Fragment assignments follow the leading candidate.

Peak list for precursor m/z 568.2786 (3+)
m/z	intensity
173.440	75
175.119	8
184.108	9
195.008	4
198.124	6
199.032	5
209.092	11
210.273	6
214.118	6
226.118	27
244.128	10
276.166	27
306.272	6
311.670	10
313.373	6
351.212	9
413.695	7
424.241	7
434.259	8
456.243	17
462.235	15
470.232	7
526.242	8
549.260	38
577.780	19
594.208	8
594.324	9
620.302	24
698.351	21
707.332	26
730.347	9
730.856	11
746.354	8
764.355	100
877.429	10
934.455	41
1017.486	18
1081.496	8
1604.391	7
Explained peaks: y8 = 764.355, y10 = 934.455, y5 = 549.260, y2 = 276.166, b2-H2O = 226.118, y7 = 707.332, y6 = 620.302, y15-CH4SO 2+ = 698.351, b12 2+ = 577.780, y11-CH4SO = 1017.486, y4 = 462.235, b2 = 244.128, y9 = 877.429, b6 2+ = 311.670, y15 2+ = 730.347, y8-H2O = 746.354, y11 = 1081.496, y1 = 175.119, b9 2+ = 470.232, b8 2+ = 413.695
Assignment: DKGLAHM(+15.99)GIGSASGETR - 99%
Modified residues: oxidation on M7
Calculated monoisotopic mass: 1701.8104 Da
Precursor error: +2.1 ppm
Intensity explained: 66%
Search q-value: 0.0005
Protein: Cell division protein FtsZ (ftsZ, Q182X9)
Protein positions: 221-237
Organism: Clostridioides difficile
Observed mass: 1701.814 Da

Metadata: organism=Clostridioides difficile 630. The sample: strain: 630; material: cell lysate; extract: RNA-bait pull-down eluate (streptavidin beads). The sample was digested using trypsin. The instrument in this experiment was Orbitrap Fusion; ions were fragmented by HCD.